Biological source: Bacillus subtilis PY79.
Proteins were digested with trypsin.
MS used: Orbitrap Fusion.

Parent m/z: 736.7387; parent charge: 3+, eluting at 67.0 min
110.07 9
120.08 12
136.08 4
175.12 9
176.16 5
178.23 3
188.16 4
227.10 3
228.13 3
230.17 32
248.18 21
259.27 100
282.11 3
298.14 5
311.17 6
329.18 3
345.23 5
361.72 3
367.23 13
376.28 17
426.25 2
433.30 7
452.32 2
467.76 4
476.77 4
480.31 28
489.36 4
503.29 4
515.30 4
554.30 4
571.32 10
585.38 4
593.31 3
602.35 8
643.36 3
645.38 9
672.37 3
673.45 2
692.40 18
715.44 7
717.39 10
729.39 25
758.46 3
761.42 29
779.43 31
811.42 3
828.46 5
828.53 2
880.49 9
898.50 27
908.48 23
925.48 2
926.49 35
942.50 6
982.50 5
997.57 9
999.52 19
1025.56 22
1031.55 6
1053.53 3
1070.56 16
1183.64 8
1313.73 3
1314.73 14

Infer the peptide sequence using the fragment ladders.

A precursor at m/z 736.7387 with charge 3+ means a neutral mass of 2207.194 Da.

The y ladder begins at 19.018 (water plus a proton) and is read from the C-terminus:
y1 175.12: +156.10 = R
y3 345.23: +170.11 = a mass that would fit A + V, or G + L/I
y5 571.32: +226.09 = a mass that would fit E + P
y6 672.37: +101.05 = T
y7 729.39: +57.02 = G
y8 828.46: +99.07 = V
y9 942.50: +114.04 = N
y10 999.52: +57.02 = G
y11 1070.56: +71.04 = A
y12 1183.64: +113.08 = L/I
Difference between MH+ and the last y ion: 1024.56 = a gap, not read here

The b series is read from the N-terminus and starts from a proton (1.007):
b1 367.23: +366.22 = H with the terminal +229.16
b2 480.31: +113.08 = L/I
b4 692.40: +212.09 = a mass that would fit D + P
b5 779.43: +87.03 = S
b6 926.49: +147.06 = F
b7 1025.56: +99.07 = V

From these steps alone: (tmt)-HL<gap 212.09>SFVLAGNVGT<gap 226.09><gap 170.11>R. L is written for L/I.

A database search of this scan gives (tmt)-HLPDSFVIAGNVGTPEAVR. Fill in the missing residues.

- PD: calculated 212.080, observed 212.09
- PE: calculated 226.095, observed 226.09
- AV: calculated 170.106, observed 170.11
Whole peptide: calculated 2207.190 Da, measured 2207.194.

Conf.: secure
Ion assignments: 110.07: immonium H; 120.08: immonium F; 175.12: y1; 227.10: int. PE; 230.17: intact tag; 298.14: int. PEA; 345.23: y3; 367.23: b1; 452.32: a2; 480.31: b2; 554.30: y5-NH3; 571.32: y5; 672.37: y6; 692.40: b4; 729.39: y7; 761.42: b5-H2O; 779.43: b5; 828.46: y8; 898.50: a6; 908.48: b6-H2O; 925.48: y9-NH3; 926.49: b6; 942.50: y9; 982.50: y10-NH3; 997.57: a7; 999.52: y10; 1025.56: b7; 1053.53: y11-NH3; 1070.56: y11; 1183.64: y12